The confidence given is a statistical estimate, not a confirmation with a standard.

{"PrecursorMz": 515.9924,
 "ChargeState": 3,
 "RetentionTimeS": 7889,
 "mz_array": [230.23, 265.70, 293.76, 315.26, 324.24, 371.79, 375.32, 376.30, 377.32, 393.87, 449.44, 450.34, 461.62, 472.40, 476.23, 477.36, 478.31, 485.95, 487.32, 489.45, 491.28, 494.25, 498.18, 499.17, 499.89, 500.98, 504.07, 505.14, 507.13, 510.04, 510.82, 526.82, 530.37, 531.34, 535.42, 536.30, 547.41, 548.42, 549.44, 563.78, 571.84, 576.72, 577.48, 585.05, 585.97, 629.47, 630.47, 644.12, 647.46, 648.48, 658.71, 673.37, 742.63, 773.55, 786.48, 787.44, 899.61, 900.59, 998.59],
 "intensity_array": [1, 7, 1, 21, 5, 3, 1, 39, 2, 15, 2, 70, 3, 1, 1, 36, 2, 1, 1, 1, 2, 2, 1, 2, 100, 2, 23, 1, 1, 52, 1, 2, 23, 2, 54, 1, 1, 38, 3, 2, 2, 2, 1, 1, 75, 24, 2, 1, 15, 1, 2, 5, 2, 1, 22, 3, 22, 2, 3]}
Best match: [TMT6plex]-EISNLLVATK[TMT6plex] (very high)
Monoisotopic mass: 1544.9543 Da
Error: +0.7 ppm
Share of listed intensity explained: 89%
Backbone bonds with an ion: 6 of 9
Annotated peaks:
- y4-H2O++, 315.26
- y4++, 324.24
- y5-H2O++, 371.79
- y1, 376.30
- y1 iso1, 377.32
- b5++, 393.87
- b6++, 450.34
- y2, 477.36
- y2 iso1, 478.31
- b7++, 499.89
- p-H2O+++, 510.04
- y3-H2O, 530.37
- b8++, 535.42
- y3, 548.42
- y3 iso1, 549.44
- b9++, 585.97
- y4-H2O, 629.47
- y4, 647.46
- y4 iso1, 648.48
- b4, 673.37
- b5, 786.48
- b5 iso1, 787.44
- b6, 899.61
- b6 iso1, 900.59
- b7, 998.59

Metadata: Source organism: Homo sapiens. Urea lysis, reduction/alkylation, methanol/chloroform precipitation, LysC/trypsin digestion, TMT 11-plex labelling, high-pH reversed-phase fractionation into 24 pooled fractions; nanoLC 190 min gradient on Orbitrap Fusion Lumos. Sample details: run type: fraction series; strain: Jurkat; material: cells; health: T-cell acute lymphoblastic leukemia cell line; time: 4 hours; tmt channels: vehicle (DMSO) x3, ALV1 1 µM, ALV2 1 µM; fraction: 8. The digest was prepared with trypsin. Tandem mass spectra were obtained on Orbitrap Fusion Lumos by means of CID fragmentation. Expect fragment mass errors of up to 0.5 m/z.